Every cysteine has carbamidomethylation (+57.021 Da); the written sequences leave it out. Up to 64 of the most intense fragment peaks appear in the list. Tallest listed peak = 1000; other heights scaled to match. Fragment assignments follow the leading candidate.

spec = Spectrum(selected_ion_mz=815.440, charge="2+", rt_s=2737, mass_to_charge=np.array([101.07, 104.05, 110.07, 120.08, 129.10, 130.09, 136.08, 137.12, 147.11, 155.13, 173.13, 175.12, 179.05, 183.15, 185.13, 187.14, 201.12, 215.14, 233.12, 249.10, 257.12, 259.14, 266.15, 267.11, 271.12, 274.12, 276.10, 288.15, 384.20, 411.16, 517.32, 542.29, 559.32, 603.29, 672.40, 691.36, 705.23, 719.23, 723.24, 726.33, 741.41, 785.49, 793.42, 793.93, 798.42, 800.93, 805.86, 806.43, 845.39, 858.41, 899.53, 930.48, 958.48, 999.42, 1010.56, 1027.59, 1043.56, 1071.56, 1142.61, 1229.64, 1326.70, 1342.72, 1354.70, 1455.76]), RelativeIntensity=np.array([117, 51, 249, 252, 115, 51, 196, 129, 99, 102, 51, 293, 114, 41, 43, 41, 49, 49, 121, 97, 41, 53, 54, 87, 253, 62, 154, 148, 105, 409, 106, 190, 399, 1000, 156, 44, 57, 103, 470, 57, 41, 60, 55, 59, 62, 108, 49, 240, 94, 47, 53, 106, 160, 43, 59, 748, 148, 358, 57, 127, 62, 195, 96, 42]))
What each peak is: 175.12 y1 +R | 559.32 y5 | 672.40 y6 +I | 785.49 y7 +I | 899.53 y8 +N | 1027.59 y9 +Q | 1142.61 y10 +D | 1229.64 y11 +S | 1342.72 y12 +I | 288.15 b2 +MR | 603.29 b5 +ISD | 845.39 b7 +QN | 958.48 b8 +I | 1071.56 b9 +I | 1354.70 b12 +PSV | 1455.76 b13 +T | 259.14 y2-NH3 | 542.29 y5-NH3 | 1010.56 y9-NH3 | 741.41 y13-NH3++ | 271.12 b2-NH3 | 384.20 b3-NH3 | 930.48 a8 | 1043.56 a9 | 806.43 precursor-H2O++ | 173.13 int IS-CO | 201.12 int IS | 101.07 immonium Q | 104.05 immonium M
Suggested sequence: MRISDQNIIPSVTR
Probability correct: 99%
Formula: C68H120N22O22S | Explained intensity: 59% | Neutral mass: 1628.865 Da

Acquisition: Species sampled: Homo sapiens. Enzyme: trypsin. Acquired with HCD fragmentation.